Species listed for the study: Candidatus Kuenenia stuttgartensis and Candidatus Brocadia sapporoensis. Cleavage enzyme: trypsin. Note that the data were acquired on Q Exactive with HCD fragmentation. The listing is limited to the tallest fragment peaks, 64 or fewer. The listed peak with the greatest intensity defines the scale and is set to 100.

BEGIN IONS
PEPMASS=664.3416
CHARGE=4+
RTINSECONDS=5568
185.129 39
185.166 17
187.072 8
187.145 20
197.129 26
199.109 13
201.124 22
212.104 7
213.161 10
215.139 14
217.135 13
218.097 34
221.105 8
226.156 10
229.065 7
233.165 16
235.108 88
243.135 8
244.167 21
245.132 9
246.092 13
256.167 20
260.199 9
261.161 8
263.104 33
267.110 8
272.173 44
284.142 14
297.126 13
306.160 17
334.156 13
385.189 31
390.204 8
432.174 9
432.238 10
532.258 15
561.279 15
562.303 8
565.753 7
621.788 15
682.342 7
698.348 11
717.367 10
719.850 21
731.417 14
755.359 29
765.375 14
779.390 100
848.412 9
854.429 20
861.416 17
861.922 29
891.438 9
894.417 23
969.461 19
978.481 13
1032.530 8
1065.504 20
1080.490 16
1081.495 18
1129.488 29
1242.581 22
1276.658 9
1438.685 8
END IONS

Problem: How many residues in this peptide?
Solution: Peptide length = 24 residues.

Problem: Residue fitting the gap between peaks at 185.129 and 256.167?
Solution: The residue mass of alanine (A) is 71.037, which matches the gap of 71.038.

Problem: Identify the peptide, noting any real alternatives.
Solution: IAALTGDKLMAMPVIC[Carbamidomethyl]DVGHEAWR [0.99]

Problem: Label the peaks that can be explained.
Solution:
- y3, 432.238
- y4, 561.279
- y5, 698.348
- y6, 755.359
- y7, 854.429
- y8, 969.461
- y9, 1129.488
- y10, 1242.581
- y10(2+), 621.788
- y12, 1438.685
- y12(2+), 719.850
- b2, 185.129
- b3, 256.167
- b22(3+), 765.375

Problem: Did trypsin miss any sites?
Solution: The enzyme failed to cut after K8, giving a count of 1.

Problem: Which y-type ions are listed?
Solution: y3, y4, y5, y6, y7, y8, y9, y10 and y12.